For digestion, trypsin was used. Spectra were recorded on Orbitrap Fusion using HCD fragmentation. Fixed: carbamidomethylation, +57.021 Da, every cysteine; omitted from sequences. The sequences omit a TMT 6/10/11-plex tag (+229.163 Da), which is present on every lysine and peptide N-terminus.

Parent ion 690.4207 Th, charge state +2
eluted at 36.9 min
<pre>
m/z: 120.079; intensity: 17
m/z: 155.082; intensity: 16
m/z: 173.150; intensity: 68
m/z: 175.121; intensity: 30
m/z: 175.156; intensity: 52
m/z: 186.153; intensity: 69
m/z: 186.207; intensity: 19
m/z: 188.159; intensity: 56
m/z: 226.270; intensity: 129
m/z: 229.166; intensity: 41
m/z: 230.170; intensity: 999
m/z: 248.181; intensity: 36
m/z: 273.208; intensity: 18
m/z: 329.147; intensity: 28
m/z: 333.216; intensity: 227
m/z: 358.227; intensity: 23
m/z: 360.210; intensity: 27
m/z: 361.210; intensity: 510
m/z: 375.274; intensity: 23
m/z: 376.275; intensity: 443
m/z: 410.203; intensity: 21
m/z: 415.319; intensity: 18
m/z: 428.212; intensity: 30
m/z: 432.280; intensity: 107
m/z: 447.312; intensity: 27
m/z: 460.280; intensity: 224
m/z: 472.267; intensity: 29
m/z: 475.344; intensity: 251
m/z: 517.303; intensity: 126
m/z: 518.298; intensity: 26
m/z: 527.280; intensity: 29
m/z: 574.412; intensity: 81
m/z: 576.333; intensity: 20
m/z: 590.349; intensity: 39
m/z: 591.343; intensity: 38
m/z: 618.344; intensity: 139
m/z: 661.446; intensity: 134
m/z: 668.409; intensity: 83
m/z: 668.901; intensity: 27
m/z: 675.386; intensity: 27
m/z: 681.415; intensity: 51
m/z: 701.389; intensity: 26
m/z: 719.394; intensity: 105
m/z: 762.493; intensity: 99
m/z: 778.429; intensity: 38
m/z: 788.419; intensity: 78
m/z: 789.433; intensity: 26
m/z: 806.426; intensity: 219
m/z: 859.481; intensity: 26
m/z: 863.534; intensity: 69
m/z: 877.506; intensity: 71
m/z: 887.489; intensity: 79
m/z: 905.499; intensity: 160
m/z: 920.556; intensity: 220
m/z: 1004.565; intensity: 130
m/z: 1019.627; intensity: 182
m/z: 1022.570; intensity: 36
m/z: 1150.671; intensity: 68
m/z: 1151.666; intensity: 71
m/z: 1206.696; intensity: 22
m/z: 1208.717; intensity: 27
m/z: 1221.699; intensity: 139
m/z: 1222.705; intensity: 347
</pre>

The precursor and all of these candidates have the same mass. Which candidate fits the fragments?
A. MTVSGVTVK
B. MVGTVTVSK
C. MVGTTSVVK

Answer C: MVGTTSVVK.

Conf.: 0.99
Explained peaks:
* 376.28 = y_1
* 475.34 = y_2
* 574.41 = y_3
* 661.45 = y_4
* 762.49 = y_5
* 863.53 = y_6
* 432.28 = y_6(2+)
* 920.56 = y_7
* 1019.63 = y_8
* 361.21 = b_1
* 460.28 = b_2
* 517.30 = b_3
* 618.34 = b_4
* 719.39 = b_5
* 806.43 = b_6
* 905.50 = b_7
* 1004.57 = b_8
* 701.39 = b_5-H2O
* 788.42 = b_6-H2O
* 887.49 = b_7-H2O
* 333.22 = a_1
* 590.35 = a_4
* 778.43 = a_6
* 877.51 = a_7
* 681.42 = p-H2O(2+)
* 230.17 = tag ion